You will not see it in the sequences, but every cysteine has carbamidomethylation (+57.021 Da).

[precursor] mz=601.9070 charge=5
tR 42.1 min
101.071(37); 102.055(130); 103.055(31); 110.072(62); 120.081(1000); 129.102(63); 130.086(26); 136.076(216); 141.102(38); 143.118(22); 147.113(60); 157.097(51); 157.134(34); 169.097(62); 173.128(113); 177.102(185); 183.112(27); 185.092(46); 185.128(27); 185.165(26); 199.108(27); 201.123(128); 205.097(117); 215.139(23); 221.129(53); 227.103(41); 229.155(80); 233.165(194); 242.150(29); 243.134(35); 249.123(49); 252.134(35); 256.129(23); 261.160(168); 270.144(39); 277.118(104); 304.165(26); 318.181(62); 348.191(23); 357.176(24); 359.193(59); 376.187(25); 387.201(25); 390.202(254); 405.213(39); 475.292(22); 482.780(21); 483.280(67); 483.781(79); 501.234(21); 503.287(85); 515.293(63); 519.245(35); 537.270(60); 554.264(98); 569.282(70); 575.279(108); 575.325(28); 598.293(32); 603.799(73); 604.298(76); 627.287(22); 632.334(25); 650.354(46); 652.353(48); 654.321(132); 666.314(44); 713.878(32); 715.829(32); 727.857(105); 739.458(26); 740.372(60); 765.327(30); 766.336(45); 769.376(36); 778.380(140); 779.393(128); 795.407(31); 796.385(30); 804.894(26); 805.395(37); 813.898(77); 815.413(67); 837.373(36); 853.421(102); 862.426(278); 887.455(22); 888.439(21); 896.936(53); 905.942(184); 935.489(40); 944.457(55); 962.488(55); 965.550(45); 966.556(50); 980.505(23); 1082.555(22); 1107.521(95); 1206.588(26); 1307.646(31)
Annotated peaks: 147.11 (y(1) +K) | 359.19 (y(3) +PD) | 515.29 (y(4) +R) | 652.35 (y(5) +H) | 815.41 (y(6) +Y) | 944.46 (y(7) +E) | 1107.52 (y(8) +Y) | 554.26 (y(8)^2+) | 1206.59 (y(9) +V) | 603.80 (y(9)^2+) | 1307.65 (y(10) +T) | 654.32 (y(10)^2+) | 727.86 (y(11)^2+ +F) | 778.38 (y(12)^2+ +T) | 813.90 (y(13)^2+ +A) | 862.43 (y(14)^2+ +P) | 905.94 (y(15)^2+ +S) | 604.30 (y(15)^3+) | 962.49 (y(16)^2+ +L) | 261.16 (b(2) +IF) | 390.20 (b(3) +E) | 503.29 (b(4) +L) | 650.35 (b(5) +F) | 779.39 (b(6) +E) | 935.49 (b(8) +VG) | 1082.56 (b(9) +F) | 129.10 (y(1)-H2O) | 130.09 (y(1)-NH3) | 769.38 (y(12)-H2O^2+) | 804.89 (y(13)-H2O^2+) | 853.42 (y(14)-H2O^2+) | 896.94 (y(15)-H2O^2+) | 233.17 (a(2)) | 475.29 (a(4)) | 141.10 (int(PA-CO)) | 157.10 (int(VG)) | 169.10 (int(PA)) | 173.13 (int(LS-CO)) | 177.10 (int(GF-CO)) | 183.11 (int(LS-H2O)) | 185.09 (int(SP)) | 201.12 (int(LS)) | 205.10 (int(GF)) | 215.14 (int(EL-CO)) | 221.13 (int(TF-CO)) | 243.13 (int(EL)) | 249.12 (int(TF)) | 252.13 (int(PAT-H2O)) | 256.13 (int(SPA)) | 270.14 (int(PAT)) | 277.12 (int(FE)) | 304.17 (int(VGF)) | 318.18 (int(GFL)) | 348.19 (int(FLS)) | 357.18 (int(SPAT)) | 376.19 (int(FEV)) | 405.21 (int(GFLS)) | 519.25 (int(ELFE)) | 537.27 (int(FELF)) | 102.06 (immonium E) | 110.07 (immonium H) | 120.08 (immonium F) | 136.08 (immonium Y) | 805.40 (y(13)-H2O^2+ isotope)
Possible peptides:
- IFELFEVGFLSPATFTVYEYHRPDK, high
Mods: none
Mass error: -0.8 ppm
Intensity explained: 81%
Cleavages seen: 21 of 24
Neutral mass: 3004.499 Da

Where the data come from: The sample derives from Homo sapiens. Proteolysis was carried out with trypsin. Fragmentation | HCD.